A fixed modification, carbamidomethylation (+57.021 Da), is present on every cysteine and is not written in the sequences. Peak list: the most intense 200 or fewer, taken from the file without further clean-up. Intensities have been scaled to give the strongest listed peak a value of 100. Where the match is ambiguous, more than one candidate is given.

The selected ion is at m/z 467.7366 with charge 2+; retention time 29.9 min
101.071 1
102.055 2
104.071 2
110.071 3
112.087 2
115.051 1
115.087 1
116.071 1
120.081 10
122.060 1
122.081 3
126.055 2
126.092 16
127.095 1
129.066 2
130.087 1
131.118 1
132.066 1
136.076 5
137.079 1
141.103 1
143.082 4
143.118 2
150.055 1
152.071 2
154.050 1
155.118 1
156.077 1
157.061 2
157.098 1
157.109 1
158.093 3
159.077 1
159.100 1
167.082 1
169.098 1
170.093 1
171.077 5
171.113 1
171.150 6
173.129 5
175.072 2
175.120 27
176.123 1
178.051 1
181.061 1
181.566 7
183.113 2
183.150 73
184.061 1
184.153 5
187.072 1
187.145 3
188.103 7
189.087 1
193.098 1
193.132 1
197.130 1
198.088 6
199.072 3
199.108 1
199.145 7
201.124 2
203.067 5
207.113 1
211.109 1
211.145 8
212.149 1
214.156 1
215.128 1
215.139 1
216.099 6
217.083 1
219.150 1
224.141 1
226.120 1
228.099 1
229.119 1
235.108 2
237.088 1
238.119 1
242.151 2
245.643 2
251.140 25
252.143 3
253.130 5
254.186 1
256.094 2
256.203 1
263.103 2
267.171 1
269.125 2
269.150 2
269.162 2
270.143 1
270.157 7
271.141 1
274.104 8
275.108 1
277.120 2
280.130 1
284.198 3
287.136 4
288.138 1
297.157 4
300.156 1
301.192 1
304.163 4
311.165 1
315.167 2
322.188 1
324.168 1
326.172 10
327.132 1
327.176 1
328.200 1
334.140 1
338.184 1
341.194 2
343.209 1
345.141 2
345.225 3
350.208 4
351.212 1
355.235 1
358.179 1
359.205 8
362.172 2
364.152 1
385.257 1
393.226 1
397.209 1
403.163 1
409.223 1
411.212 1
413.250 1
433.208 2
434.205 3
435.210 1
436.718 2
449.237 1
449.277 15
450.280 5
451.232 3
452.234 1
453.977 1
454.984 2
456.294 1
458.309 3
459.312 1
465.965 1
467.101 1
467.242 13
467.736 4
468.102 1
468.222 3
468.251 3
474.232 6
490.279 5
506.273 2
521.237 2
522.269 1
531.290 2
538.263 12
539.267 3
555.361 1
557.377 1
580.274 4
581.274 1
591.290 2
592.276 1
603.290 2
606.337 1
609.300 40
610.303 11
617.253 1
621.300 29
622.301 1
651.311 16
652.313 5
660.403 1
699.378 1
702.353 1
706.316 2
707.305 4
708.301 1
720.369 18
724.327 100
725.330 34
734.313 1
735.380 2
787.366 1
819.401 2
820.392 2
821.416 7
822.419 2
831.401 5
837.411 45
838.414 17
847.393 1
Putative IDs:
  PIDASFER (0.99)
Mods: none | Molecular formula: C41H63N11O14 | Theoretical neutral mass: 933.4556 Da | Matched intensity: 53% | Organism: Saccharomyces cerevisiae | Neutral mass: 933.459 Da | Residues the ladder does not order: none
Marked peaks: 175.120 = y1 +R | 304.163 = y2 +E | 451.232 = y3 +F | 538.263 = y4 +S | 609.300 = y5 +A | 724.327 = y6 +D | 837.411 = y7 +I | 211.145 = b2 +PI | 326.172 = b3 +D | 397.209 = b4 +A | 157.109 = y1-H2O | 158.093 = y1-NH3 | 287.136 = y2-NH3 | 434.205 = y3-NH3 | 521.237 = y4-NH3 | 591.290 = y5-H2O | 592.276 = y5-NH3 | 706.316 = y6-H2O | 707.305 = y6-NH3 | 819.401 = y7-H2O | 820.392 = y7-NH3 | 193.132 = b2-H2O | 183.150 = a2 | 467.736 = parent^2+ | 159.077 = int. AS | 187.072 = int. DA | 201.124 = int. ID-CO | 207.113 = int. SF-CO | 229.119 = int. ID | 235.108 = int. SF | 256.094 = int. DAS-H2O | 274.104 = int. DAS | 277.120 = int. FE | 300.156 = int. IDA | 364.152 = int. SFE | 102.055 = immonium E | 112.087 = immonium R-NH3 | 120.081 = immonium F | 176.123 = y1 isotope | 184.153 = a2 isotope | 212.149 = b2 isotope | 275.108 = int. DAS isotope | 288.138 = y2-NH3 isotope | 327.176 = b3 isotope | 435.210 = y3-NH3 isotope | 452.234 = y3 isotope | 539.267 = y4 isotope | 610.303 = y5 isotope | 725.330 = y6 isotope | 838.414 = y7 isotope

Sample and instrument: The sample was taken from Saccharomyces cerevisiae. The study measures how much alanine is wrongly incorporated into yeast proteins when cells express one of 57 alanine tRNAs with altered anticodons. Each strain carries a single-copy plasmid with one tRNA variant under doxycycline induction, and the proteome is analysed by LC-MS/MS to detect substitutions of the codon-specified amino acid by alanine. Conditions of this sample: material: cells; medium: medium lacking leucine and uracil. The proteins were cleaved with trypsin. How were the spectra acquired? On Orbitrap Eclipse, using HCD.